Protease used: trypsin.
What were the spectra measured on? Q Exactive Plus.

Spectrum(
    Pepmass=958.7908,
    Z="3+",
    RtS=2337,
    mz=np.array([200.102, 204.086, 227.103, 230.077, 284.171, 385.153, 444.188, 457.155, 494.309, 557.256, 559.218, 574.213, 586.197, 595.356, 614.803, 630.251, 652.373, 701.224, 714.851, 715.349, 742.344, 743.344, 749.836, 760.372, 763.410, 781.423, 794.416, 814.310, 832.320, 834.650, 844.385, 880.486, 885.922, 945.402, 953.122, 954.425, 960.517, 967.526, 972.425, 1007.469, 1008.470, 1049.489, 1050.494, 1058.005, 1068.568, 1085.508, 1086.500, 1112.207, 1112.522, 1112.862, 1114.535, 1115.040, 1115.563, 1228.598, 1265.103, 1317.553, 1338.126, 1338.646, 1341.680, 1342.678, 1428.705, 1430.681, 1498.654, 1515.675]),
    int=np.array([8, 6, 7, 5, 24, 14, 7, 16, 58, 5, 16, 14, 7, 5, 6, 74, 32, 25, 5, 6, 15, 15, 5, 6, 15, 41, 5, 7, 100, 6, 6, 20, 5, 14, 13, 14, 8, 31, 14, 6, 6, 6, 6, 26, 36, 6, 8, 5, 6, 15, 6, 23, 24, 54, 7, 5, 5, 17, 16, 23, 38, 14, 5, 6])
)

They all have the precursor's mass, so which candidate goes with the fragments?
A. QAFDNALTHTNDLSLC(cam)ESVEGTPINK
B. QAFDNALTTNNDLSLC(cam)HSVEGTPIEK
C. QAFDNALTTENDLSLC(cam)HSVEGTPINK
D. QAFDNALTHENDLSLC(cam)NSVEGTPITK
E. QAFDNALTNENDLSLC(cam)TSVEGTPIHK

Option E.

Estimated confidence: secure
Marked peaks: b2 200.10, internal DN 230.08, y2 284.17, b4-H2O 444.19, y4 494.31, b5-NH3 559.22, y5 595.36, y11(2+) 614.80, b6-NH3 630.25, y6 652.37, y13(2+) 714.85, y13(2+) isotope 715.35, b7-H2O 742.34, b7-NH3 743.34, b7 760.37, y7-H2O 763.41, y7 781.42, b8-NH3 844.39, y8 880.49, y16(2+) 885.92, prec-NH3(3+) 953.12, y9 967.53, y18(2+) 1007.47, y19-NH3(2+) 1049.49, y19(2+) 1058.01, y10 1068.57, b10-H2O 1086.50, y20(2+) 1114.54, y11 1228.60, y24(2+) 1338.13, y12 1341.68, y12 isotope 1342.68, y13 1428.71, b14-H2O 1515.68